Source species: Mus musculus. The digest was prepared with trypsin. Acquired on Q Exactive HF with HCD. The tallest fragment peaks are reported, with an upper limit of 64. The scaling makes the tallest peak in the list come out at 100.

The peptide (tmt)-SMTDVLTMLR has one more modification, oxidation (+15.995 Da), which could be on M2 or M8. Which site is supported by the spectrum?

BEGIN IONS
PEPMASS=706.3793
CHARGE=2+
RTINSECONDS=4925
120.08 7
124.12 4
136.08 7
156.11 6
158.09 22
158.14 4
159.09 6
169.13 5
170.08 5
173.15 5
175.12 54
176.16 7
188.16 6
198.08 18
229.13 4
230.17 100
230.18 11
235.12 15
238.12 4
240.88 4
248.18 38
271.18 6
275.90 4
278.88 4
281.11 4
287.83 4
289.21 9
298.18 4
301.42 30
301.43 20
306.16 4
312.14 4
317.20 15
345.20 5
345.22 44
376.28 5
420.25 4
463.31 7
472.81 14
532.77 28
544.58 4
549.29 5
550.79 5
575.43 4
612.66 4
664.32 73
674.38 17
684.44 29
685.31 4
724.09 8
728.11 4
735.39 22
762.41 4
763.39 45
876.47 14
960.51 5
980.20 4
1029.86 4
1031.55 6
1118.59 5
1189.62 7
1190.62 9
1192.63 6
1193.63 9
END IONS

Position of the modification: M8. Written out: (tmt)-SMTDVLTM(ox)LR. Agreement with b4 at 664.32, b5 at 763.39 and b6 at 876.47 is found for M8 but not for M2.

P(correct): 99%
Peak labels:
  175.12 y1
  317.20 b1
  549.29 b3
  664.32 b4
  763.39 b5
  876.47 b6
  158.09 y1-17
  271.18 y2-17
  684.44 y6-64
  1031.55 y9-64
  289.21 a1
  420.25 a2
  735.39 a5
  674.38 prec-64^2
  230.17 intact tag